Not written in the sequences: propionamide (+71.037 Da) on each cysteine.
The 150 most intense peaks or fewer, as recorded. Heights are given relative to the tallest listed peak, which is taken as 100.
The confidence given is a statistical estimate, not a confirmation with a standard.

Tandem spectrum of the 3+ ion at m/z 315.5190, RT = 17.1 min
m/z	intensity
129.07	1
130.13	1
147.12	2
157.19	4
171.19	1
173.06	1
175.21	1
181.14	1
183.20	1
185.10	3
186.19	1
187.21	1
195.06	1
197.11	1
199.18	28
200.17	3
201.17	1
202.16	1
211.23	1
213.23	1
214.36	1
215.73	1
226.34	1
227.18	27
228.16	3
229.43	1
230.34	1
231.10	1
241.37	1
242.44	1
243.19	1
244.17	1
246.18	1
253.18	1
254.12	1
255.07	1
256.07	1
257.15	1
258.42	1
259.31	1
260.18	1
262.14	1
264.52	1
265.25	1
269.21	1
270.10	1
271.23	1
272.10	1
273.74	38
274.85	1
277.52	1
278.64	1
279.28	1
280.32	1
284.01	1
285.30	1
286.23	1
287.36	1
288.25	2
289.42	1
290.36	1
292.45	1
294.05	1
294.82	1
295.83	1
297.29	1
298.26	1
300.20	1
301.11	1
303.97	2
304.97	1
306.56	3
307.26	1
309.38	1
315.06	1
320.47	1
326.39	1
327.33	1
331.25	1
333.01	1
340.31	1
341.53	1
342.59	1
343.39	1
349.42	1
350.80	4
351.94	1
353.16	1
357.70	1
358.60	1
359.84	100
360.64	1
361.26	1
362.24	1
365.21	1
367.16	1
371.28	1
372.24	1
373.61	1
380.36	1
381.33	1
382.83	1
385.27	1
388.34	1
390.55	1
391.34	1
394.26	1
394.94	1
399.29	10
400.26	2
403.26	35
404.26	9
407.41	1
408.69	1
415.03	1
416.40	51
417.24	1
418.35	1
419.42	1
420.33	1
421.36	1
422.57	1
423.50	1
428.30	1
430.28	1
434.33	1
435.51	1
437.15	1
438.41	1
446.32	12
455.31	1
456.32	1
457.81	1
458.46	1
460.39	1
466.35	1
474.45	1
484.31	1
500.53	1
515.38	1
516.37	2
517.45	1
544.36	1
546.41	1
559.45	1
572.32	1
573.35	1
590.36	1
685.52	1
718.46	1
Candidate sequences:
1. LLGDGKVDK [high]
PTMs: none
Calculated monoisotopic mass: 943.5338 Da
Bonds covered: 3 of 8
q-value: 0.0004
Residues whose order the peaks leave open: G3-D4, G5-K9
Ion assignments:
mz,ion
273.74,y5++
359.84,y7++ +GD
416.40,y8++ +L
227.18,b2 +LL
399.29,b4 +GD
350.80,y7-H2O++
199.18,a2
400.26,b4 isotope

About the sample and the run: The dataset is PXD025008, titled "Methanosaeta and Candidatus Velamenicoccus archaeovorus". The sample: run type: fraction series; organism: Methanosaeta and Candidatus Velamenicoccus archaeovorus (enrichment culture); material: cells; medium: methanogenic medium with limonene as carbon source; fraction: gel slice 10. The proteins were cleaved with trypsin. Tandem mass spectra were obtained on LTQ Orbitrap Velos by means of CID fragmentation. Low-resolution MS/MS; allow 0.5 m/z on fragment masses.